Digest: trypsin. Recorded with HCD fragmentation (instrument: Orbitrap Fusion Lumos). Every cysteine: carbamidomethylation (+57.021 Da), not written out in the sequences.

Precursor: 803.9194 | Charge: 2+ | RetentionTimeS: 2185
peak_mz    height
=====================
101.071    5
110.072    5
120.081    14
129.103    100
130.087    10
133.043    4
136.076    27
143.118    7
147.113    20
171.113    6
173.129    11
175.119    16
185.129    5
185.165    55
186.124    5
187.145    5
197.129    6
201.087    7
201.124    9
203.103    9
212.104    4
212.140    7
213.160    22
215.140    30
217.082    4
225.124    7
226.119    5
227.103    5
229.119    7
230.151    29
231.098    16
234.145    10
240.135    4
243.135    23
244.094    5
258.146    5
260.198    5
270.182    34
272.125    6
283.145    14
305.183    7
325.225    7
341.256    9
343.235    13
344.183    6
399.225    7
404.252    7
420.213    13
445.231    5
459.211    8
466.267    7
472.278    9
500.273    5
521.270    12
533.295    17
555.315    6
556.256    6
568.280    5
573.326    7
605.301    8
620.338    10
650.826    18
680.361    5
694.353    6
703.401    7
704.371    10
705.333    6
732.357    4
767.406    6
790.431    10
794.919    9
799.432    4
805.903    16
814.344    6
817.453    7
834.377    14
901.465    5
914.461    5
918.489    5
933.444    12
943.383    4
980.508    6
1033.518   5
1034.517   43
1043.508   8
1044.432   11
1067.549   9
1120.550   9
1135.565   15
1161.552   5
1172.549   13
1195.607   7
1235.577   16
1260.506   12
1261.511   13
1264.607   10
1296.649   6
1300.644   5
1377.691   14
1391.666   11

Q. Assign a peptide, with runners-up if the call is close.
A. TKLETPEQFESGLK (prob. 99%)

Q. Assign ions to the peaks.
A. y1 147.113, y2 260.198, y4 404.252, y5 533.295, y6 680.361, y9 1034.517, y10 1135.565, y11 1264.607, y12 1377.691, b2 230.151, b3 343.235, b4 472.278, b5 573.326, y1-H2O 129.103, y1-NH3 130.087, b2-H2O 212.140, b3-H2O 325.225, b5-H2O 555.315, parent-H2O++ 794.919, internal-SGL-H2O 240.135, internal-SGL 258.146, internal-LET 344.183, Imm-Q 101.071, Imm-F 120.081

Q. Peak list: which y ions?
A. y1, y2, y4, y5, y6, y9, y10, y11 and y12.

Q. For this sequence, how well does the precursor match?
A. The theoretical m/z is 803.9198, which gives an error of -0.5 ppm.

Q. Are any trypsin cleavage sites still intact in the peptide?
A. 1 altogether: after K2.